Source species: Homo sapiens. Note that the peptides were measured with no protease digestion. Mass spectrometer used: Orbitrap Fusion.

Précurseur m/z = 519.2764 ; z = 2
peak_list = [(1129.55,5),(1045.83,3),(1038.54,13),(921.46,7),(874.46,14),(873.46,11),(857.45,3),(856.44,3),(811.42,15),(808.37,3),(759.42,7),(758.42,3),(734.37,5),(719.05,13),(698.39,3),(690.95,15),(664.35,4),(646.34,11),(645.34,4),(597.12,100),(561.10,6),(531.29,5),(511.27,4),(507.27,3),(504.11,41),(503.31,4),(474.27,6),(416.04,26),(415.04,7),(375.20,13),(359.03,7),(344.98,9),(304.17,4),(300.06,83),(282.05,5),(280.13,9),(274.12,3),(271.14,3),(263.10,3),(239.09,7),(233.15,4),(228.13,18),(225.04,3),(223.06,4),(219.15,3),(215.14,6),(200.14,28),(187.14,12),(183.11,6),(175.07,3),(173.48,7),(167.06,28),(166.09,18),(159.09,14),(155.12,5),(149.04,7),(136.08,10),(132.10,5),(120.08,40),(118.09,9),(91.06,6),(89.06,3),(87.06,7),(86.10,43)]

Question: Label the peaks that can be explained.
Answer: {"immonium L/I": 86.10, "a_1": 87.06, "immonium F": 120.08, "y_1": 166.09, "a_2": 200.14, "b_2": 228.13, "y_2-NH3": 263.10, "internal-VGN": 271.14, "y_2": 280.13, "internal-FVG": 304.17, "b_3": 375.20, "b_4": 474.27, "b_5": 531.29, "b_6": 645.34, "b_7": 758.42}

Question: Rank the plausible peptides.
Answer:
1. NLFVGNLNF, almost certain, 99%

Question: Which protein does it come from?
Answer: Nucleolin (NCL, P19338), residues 308 to 316.

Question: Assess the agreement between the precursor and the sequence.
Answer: m/z (calc) = 519.2744; error = +3.9 ppm.

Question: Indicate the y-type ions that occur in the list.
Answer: y1 and y2.